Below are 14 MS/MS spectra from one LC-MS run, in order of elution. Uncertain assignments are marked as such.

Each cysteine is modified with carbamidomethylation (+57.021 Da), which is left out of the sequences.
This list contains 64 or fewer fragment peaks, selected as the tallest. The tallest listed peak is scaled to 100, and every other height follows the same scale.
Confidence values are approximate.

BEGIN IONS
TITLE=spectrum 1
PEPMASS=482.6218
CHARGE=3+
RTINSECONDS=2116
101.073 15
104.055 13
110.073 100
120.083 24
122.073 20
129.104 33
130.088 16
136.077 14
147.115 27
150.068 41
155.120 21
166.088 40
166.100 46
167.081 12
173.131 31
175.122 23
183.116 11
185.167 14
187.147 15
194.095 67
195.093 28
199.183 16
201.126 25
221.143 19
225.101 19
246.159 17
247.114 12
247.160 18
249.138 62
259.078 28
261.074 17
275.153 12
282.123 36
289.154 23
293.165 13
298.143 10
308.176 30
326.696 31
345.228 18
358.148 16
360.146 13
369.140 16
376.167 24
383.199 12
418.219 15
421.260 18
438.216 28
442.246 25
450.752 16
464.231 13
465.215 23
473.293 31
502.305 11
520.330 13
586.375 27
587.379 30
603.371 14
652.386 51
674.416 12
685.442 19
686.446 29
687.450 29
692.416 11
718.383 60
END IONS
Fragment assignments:
110.073 → H immonium
652.386 → y6
129.104 → y1-H2O
326.696 → y6++
308.176 → b3
147.115 → y1
442.246 → y4
421.260 → b4
130.088 → y1-NH3
603.371 → b6-H2O
520.330 → b5
692.416 → b7
502.305 → b10++
Candidates: {"GHLIVTATPIHTGK with an M+1 precursor": "99%"}
Molecular formula: C65H109N19O18
Share of listed intensity explained: 24%
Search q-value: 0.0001

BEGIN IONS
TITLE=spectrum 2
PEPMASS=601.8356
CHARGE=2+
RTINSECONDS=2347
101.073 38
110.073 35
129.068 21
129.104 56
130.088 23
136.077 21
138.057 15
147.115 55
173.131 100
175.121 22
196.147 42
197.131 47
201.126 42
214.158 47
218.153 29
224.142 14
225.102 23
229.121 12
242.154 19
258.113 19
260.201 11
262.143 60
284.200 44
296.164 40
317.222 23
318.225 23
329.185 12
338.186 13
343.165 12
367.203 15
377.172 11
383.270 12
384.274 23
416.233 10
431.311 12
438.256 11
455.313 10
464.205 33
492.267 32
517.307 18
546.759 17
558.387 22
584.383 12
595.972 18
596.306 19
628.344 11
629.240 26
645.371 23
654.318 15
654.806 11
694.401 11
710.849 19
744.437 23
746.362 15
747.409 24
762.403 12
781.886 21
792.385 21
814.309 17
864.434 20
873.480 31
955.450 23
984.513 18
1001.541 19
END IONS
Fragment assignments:
173.131 → a2
129.104 → y1-H2O
147.115 → y1
201.126 → b2
101.073 → Q immonium
492.267 → y8-H2O++
873.480 → y7
130.088 → y1-NH3
744.437 → y6
645.371 → y5
1001.541 → y8
984.513 → y8-NH3
517.307 → y4
329.185 → b3
260.201 → y2
628.344 → y5-NH3
Candidates: {"SLQEVQEQLK with an M+1 precursor": "99%"}
Molecular formula: C51H88N14O19
Share of listed intensity explained: 33%
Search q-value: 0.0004

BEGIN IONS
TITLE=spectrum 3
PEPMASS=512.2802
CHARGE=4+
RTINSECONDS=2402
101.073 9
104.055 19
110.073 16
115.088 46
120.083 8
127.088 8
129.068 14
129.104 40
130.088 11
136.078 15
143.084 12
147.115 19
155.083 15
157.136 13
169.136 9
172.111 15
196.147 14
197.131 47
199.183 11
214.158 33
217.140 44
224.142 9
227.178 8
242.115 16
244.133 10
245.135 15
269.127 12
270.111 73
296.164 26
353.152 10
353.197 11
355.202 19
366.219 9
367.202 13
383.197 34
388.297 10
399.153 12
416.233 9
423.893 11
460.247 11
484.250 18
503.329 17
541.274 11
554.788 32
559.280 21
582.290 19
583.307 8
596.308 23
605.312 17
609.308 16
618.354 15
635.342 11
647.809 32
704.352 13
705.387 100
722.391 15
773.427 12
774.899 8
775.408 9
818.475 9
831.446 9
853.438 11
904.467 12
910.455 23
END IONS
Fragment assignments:
705.387 → y6
129.104 → y1-H2O
214.158 → a2
554.788 → b10-H2O++
296.164 → b3-NH3
147.115 → y1
503.329 → y4
605.312 → b11-H2O++
110.073 → H immonium
618.354 → y5
136.078 → Y immonium
367.202 → b4-NH3
130.088 → y1-NH3
353.197 → y6++
388.297 → y3
831.446 → y14++
224.142 → b2-H2O
366.219 → b4-H2O
101.073 → a1
416.233 → b8-H2O++
818.475 → y7
774.899 → y13++
Candidates: {"QIAALTNHYNTISDDKLK with an M+1 precursor": "90%"}
Molecular formula: C89H145N25O30
Share of listed intensity explained: 36%
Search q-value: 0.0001

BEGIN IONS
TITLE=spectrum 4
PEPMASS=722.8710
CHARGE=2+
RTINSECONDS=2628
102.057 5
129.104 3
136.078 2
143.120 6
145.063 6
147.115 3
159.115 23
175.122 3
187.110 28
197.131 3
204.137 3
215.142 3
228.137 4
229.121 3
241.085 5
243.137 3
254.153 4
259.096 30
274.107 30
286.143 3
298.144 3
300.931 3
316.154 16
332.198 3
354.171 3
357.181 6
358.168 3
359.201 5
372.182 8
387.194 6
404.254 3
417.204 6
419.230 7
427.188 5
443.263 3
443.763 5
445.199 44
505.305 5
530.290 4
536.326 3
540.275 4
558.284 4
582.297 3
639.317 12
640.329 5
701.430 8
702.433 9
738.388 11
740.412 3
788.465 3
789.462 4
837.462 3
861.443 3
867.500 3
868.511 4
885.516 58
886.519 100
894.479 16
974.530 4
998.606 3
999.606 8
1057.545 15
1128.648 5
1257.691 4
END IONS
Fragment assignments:
274.107 → b3
187.110 → y2-NH3
894.479 → y10
1057.545 → y11
639.317 → y7
738.388 → y8
419.230 → y5
387.194 → b4
145.063 → b2
102.057 → E immonium
332.198 → y4
147.115 → y1
204.137 → y2
837.462 → y9
129.104 → y1-H2O
582.297 → y6
136.078 → Y immonium
Candidates: {"SGEIYGVVGYSGAGK with an M+1 precursor": "99%"}
Molecular formula: C64H98N16O22
Share of listed intensity explained: 26%
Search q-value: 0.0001
Protein match: Methionine ABC transporter ATP-binding protein (CKN69_05625, A0A2R8A2X3)
Species: Carnobacterium divergens

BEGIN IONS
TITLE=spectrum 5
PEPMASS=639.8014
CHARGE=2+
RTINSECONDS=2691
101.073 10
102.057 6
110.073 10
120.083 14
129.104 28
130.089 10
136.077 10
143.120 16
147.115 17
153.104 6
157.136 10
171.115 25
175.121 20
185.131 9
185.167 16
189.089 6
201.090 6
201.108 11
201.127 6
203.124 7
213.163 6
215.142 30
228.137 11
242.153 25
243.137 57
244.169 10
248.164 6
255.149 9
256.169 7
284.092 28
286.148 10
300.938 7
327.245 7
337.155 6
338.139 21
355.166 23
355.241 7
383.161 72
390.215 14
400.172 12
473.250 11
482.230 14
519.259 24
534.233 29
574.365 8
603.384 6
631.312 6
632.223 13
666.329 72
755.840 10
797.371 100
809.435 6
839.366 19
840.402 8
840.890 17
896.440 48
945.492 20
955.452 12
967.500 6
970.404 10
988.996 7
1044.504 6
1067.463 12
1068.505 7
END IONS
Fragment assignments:
797.371 → y6
383.161 → b4
666.329 → y5
896.440 → y7
284.092 → b3
519.259 → y4
355.166 → a4
175.121 → y1
482.230 → b5
120.083 → F immonium
390.215 → y3
102.057 → E immonium
Candidates: {"D[Dehydrated]GEVVMFENTR": "60%", "DGE[Dehydrated]VVMFENTR": "30%"}
These differ only in where the modification sits.

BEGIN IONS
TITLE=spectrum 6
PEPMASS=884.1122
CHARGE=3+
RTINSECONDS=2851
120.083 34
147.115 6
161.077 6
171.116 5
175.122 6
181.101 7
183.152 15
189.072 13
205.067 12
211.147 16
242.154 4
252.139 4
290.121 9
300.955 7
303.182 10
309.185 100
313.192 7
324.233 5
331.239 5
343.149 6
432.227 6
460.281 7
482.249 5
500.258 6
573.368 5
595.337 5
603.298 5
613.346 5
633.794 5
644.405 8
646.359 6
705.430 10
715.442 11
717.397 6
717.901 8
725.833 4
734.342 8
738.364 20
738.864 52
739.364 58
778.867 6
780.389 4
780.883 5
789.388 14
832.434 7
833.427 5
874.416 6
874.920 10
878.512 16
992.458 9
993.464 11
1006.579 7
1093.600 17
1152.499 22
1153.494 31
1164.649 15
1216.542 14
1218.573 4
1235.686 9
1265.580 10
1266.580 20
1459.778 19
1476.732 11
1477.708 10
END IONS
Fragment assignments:
1093.600 → y10
878.512 → y8
1164.649 → y11
1216.542 → b12
205.067 → b2
715.442 → y7
1235.686 → y12
644.405 → y6
734.342 → b15-H2O++
717.901 → y14++ 13C
460.281 → y4
1006.579 → y9
717.397 → y14++
147.115 → y1
778.867 → b16++
573.368 → y5
331.239 → y3
Candidates: {"GM[Oxidation]IDVASHSTSNPTAASQYAAIEALK with an M+1 precursor": "80%", "GMIDVASH[Oxidation]STSNPTAASQYAAIEALK with an M+1 precursor": "10%"}
These differ only in where the modification sits.
Protein match: Aminotransferase (CKN69_10395, A0A7Z8CXB5)
Species: Carnobacterium divergens

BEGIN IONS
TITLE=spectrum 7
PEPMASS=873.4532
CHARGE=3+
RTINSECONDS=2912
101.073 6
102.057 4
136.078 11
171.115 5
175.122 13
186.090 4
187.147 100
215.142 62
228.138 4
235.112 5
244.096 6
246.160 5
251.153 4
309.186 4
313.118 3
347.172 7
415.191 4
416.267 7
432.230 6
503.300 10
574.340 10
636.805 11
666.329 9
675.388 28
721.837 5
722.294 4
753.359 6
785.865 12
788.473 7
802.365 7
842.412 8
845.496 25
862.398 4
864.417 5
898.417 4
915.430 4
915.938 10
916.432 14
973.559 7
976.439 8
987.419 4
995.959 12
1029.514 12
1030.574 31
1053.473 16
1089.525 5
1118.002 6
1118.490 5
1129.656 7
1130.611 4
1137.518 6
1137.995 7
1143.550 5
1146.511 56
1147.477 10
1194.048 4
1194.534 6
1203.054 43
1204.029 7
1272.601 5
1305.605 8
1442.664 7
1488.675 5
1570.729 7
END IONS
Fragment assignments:
1030.574 → y11
675.388 → y7
845.496 → y9
916.432 → b8
175.122 → y1
1029.514 → b9
785.865 → b14-NH3++
136.078 → Y immonium
636.805 → b11++
915.938 → b17++ 13C
503.300 → y5
574.340 → y6
666.329 → b6
1570.729 → b14-NH3
1129.656 → y12
973.559 → y10
416.267 → y4
788.473 → y8
101.073 → Q immonium
753.359 → b7
246.160 → y2
1272.601 → b11
1488.675 → b13
1143.550 → b10
251.153 → b2
898.417 → b8-H2O
915.430 → b17++
102.057 → E immonium
Candidates: {"HIDTAQSYLNESEVGQGITASGIAR with an M+1 precursor": "90%"}
Molecular formula: C110H177N33O41
Share of listed intensity explained: 38%
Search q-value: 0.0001
Protein match: Aldo/keto reductase (CKN69_04545, A0A5F0MG25)
Species: Carnobacterium divergens

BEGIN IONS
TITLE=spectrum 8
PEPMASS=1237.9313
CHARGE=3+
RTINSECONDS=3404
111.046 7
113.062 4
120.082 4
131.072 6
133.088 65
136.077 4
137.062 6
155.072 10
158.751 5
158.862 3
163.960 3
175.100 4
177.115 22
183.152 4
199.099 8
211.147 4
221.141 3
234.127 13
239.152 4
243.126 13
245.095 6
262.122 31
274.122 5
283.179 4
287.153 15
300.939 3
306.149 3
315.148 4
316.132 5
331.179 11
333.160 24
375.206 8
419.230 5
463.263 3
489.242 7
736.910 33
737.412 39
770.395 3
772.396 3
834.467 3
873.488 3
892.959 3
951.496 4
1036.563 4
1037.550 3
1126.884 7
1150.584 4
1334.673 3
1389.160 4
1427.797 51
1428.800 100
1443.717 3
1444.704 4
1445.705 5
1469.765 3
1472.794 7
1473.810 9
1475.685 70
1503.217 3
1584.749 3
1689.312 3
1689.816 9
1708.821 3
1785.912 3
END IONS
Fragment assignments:
262.122 → b2
333.160 → b3
234.127 → a2
1689.816 → y30++ 13C
245.095 → b2-NH3
316.132 → b3-NH3
315.148 → b3-H2O
1036.563 → y8
120.082 → F immonium
136.077 → Y immonium
772.396 → y12++
892.959 → y15++
1689.312 → y30++
873.488 → y7
Candidates: {"NFAPLYDINEESATGTSN[Deamidated]GALACYLYQQNDLKK with an M+2 precursor": "50%", "NFAPLYDIN[Deamidated]EESATGTSNGALACYLYQQNDLKK with an M+2 precursor": "10%"}

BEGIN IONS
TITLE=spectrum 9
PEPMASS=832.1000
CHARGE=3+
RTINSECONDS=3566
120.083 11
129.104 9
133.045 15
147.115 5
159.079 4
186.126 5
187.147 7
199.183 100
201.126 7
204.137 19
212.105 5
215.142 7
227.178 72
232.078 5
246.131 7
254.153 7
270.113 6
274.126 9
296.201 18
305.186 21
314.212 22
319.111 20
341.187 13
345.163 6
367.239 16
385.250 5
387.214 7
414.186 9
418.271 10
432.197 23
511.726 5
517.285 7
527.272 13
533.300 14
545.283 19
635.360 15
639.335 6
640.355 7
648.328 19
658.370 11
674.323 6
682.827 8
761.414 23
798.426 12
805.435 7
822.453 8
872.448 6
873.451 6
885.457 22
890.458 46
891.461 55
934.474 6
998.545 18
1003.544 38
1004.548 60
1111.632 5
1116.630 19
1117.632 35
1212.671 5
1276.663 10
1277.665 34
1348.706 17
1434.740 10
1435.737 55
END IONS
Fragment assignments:
885.457 → y7
998.545 → y8
133.045 → C(cam) immonium
635.360 → y5
798.426 → y6
682.827 → b12-H2O++
1111.632 → y9
1212.671 → y10
511.726 → b9-H2O++
Candidates: {"EHQAACIETIQTLISYPSYLR with an M+1 precursor": "90%"}
Molecular formula: C110H173N29O35S
Share of listed intensity explained: 10%
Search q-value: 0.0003

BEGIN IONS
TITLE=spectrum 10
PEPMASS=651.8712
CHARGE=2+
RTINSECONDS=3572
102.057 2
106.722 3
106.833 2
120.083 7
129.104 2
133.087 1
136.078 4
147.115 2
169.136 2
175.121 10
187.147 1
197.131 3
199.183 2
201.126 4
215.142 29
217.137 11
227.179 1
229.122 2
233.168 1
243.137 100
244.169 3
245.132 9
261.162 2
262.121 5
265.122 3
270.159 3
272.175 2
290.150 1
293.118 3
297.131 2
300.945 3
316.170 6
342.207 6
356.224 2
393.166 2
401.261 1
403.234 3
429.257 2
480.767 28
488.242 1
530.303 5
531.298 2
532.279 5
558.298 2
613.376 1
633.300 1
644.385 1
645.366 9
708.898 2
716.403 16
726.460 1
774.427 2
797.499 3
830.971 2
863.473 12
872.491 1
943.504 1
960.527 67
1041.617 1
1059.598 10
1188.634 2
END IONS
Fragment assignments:
243.137 → b2
960.527 → y8
215.142 → a2
480.767 → y8++
716.403 → y6
863.473 → y7
217.137 → internal PF-CO
175.121 → y1
1059.598 → y9
645.366 → y5
245.132 → internal PF
120.083 → F immonium
316.170 → internal PFA
342.207 → b3
530.303 → y9++
532.279 → y4
201.126 → internal EV-CO
403.234 → y3
197.131 → internal VP
1188.634 → y10
356.224 → internal LEL
558.298 → internal PFALE
169.136 → internal VP-CO
229.122 → internal EV
429.257 → internal PFAL
102.057 → E immonium
943.504 → y8-NH3
290.150 → y2
Candidates: {"IEVPFALELDR with an M+1 precursor": "99%"}
Molecular formula: C60H96N14O18
Share of listed intensity explained: 84%
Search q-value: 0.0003

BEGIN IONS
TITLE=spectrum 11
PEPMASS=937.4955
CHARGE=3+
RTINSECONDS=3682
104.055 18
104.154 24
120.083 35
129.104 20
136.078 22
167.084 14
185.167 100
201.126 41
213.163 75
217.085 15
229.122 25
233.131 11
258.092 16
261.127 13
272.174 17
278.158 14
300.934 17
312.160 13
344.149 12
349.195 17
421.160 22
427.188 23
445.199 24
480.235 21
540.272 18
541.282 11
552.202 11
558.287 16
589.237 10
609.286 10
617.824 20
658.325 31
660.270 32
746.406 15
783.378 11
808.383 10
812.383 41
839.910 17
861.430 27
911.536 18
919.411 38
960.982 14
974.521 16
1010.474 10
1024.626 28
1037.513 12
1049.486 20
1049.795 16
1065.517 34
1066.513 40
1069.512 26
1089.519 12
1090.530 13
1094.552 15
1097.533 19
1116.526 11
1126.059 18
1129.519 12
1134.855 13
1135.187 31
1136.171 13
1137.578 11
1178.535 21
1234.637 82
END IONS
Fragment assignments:
1234.637 → y10
120.083 → F immonium
1024.626 → b9
861.430 → y7
421.160 → internal PCY
136.078 → Y immonium
617.824 → y10++
1097.533 → y18-NH3++
104.055 → M immonium
911.536 → b8
272.174 → y2
974.521 → y8
746.406 → y6
1137.578 → y9
552.202 → internal PCYM
Candidates: {"IKEDIVNVIPCYMPYIDAQFQPR with an M+1 precursor": "90%"}
Molecular formula: C128H197N31O36S2
Share of listed intensity explained: 25%
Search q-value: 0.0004

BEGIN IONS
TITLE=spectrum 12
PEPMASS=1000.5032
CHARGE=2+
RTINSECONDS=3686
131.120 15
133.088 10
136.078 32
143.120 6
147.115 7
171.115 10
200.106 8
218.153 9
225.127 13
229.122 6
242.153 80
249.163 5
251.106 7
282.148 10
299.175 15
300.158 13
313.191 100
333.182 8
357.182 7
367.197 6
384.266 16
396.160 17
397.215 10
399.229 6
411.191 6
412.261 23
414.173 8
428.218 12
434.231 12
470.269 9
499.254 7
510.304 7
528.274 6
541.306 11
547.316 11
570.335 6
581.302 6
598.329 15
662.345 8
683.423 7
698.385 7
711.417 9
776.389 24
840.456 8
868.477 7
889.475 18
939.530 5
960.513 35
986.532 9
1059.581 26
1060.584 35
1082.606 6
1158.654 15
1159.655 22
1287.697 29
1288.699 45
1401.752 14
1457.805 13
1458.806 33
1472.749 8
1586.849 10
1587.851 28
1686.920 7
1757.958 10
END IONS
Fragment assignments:
136.078 → Y immonium
396.160 → b3-H2O
397.215 → y3
986.532 → y8
1472.749 → y13
414.173 → b3
147.115 → y1
251.106 → b2
510.304 → y4
Candidates: {"YSYLADNSVAEYILSYK with an M+1 precursor": "85%"}
Molecular formula: C93H135N19O30
Share of listed intensity explained: 11%
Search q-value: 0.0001
Protein match: GntR family transcriptional regulator (CKN69_06450, A0A2R8A3E7)
Species: Carnobacterium divergens

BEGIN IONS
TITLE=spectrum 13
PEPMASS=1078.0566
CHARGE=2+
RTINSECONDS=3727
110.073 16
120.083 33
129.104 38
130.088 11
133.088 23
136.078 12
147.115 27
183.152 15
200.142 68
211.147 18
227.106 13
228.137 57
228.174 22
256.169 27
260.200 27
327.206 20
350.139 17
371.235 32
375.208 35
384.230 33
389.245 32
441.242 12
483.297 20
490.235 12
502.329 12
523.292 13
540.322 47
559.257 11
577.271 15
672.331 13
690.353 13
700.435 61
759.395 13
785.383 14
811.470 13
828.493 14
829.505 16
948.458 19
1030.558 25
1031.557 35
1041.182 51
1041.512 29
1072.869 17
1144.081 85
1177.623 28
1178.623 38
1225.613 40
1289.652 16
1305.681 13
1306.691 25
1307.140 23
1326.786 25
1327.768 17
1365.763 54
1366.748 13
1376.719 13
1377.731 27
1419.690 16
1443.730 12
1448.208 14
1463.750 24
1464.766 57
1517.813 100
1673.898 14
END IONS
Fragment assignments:
200.142 → a2
700.435 → y6
228.137 → b2
1464.766 → y13 13C
1178.623 → y10 13C
129.104 → y1-H2O
375.208 → b3
1031.557 → y9 13C
120.083 → F immonium
371.235 → y3-H2O
389.245 → y3
1177.623 → y10
260.200 → y2
1377.731 → y12 13C
147.115 → y1
1306.691 → y11 13C
1030.558 → y9
1463.750 → y13
350.139 → internal FDS
577.271 → b5
828.493 → y7
811.470 → y7-NH3
690.353 → b6
1376.719 → y12
1305.681 → y11
441.242 → internal PTIE
502.329 → y4
490.235 → b4
130.088 → y1-NH3
559.257 → b5-H2O
Candidates: {"NLFDSLSAQFSDQPTIEIK with an M+2 precursor": "99%"}
Molecular formula: C96H149N23O33
Share of listed intensity explained: 48%
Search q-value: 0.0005
Protein match: Diacylglycerol glucosyltransferase (CKN69_12855, A0A5F0MDF2)
Species: Carnobacterium divergens

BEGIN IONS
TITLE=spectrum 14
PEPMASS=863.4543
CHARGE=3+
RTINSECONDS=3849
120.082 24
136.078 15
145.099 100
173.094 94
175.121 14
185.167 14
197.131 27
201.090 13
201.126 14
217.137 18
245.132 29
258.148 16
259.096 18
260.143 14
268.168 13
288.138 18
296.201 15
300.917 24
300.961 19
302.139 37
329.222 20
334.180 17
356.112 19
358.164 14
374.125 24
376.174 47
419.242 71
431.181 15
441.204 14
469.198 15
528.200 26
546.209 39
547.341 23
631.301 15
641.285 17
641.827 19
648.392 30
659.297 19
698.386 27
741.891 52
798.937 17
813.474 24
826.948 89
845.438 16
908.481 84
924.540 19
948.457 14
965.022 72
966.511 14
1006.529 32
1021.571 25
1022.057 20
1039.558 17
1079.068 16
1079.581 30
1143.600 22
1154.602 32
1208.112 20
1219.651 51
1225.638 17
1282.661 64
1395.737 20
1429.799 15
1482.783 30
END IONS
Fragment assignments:
145.099 → a2
173.094 → b2
826.948 → y15++
908.481 → y16++
965.022 → y17++
419.242 → y3
1282.661 → y11
741.891 → y13++
546.209 → b5
302.139 → b3
1154.602 → y9
648.392 → y5
1482.783 → y13
245.132 → internal PF
698.386 → y12++
528.200 → b5-H2O
1021.571 → y18++
374.125 → internal EED
120.082 → F immonium
547.341 → y4
1143.600 → y20++
1208.112 → y21++
1395.737 → y12
924.540 → y7
356.112 → internal EED-H2O
659.297 → b6
641.827 → y11++
259.096 → internal EE
217.137 → internal PF-CO
1039.558 → y8
1225.638 → y10
334.180 → internal LYG
641.285 → b6-H2O
258.148 → internal GLS
1079.068 → y19++
136.078 → Y immonium
431.181 → b4
631.301 → a6
358.164 → internal EDI
175.121 → y1
201.126 → internal LS
201.090 → internal AE
Candidates: {"TAEEDILYGLSLGADDYLTKPFR with an M+1 precursor": "99%"}
Molecular formula: C117H179N27O39
Share of listed intensity explained: 74%
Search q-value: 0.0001

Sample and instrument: Cells lysed in 8 M urea by bead beating, reduced (DTT), alkylated (chloroacetamide), trypsin digested, desalted; nanoLC C18 50 min gradient on Q Exactive HF-X, DDA, HCD, positive mode, label-free quantification. Sample conditions: material: bacterial cells; medium: meat simulation medium; time: exponential growth phase. Protease for the digest: trypsin. Measured on Q Exactive HF-X (HCD).